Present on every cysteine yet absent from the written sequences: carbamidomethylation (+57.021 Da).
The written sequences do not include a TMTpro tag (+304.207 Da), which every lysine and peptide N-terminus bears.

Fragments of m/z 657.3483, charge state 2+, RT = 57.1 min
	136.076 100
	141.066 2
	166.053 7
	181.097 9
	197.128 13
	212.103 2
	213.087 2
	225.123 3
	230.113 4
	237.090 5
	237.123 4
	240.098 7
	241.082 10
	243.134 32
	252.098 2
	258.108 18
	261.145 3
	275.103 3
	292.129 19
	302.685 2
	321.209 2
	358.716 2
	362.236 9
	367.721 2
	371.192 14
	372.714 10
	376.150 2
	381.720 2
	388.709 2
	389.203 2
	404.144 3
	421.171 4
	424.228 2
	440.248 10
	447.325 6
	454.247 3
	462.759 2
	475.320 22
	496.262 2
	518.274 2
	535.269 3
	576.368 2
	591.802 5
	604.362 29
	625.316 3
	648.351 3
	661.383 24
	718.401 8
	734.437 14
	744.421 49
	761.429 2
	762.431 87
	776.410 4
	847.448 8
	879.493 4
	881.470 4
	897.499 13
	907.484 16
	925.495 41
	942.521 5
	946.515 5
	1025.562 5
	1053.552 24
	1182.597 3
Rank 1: GIEGTYQEL 99%
Modified residues: only the fixed ones | Elemental formula: C52[13C]7H93N11[15N]2O20 | Theoretical neutral mass: 1312.6835 Da | Precursor error: -1.1 ppm | Bond coverage: 8 of 8 | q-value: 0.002 | Protein match: Long-chain-fatty-acid--CoA ligase 6 (Acsl6, Q91WC3) | Precursor neutral mass: 1312.682 Da | Peptide ends: one end was not made by the enzyme
Peak assignments:
imm Y	136.076
internal QE-CO	230.113
internal QE-H2O	240.098
y2-H2O	243.134
internal QE	258.108
y2	261.145
internal YQ	292.129
b1	362.236
y3-H2O	371.192
y3	389.203
internal YQE	421.171
a2	447.325
b2	475.320
a3	576.368
b3	604.362
b4	661.383
a5	734.437
b5-H2O	744.421
b5	762.431
a6	897.499
b6-H2O	907.484
b6	925.495
a7	1025.562
b7	1053.552
b8	1182.597

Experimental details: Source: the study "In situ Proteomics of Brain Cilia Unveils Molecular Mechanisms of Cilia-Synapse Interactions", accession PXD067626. Material from Mus musculus was analysed. Experimental condition: extract: streptavidin-enriched biotinylated proteins; fraction: fraction 2. Digested with trypsin. The method of fragmentation was HCD.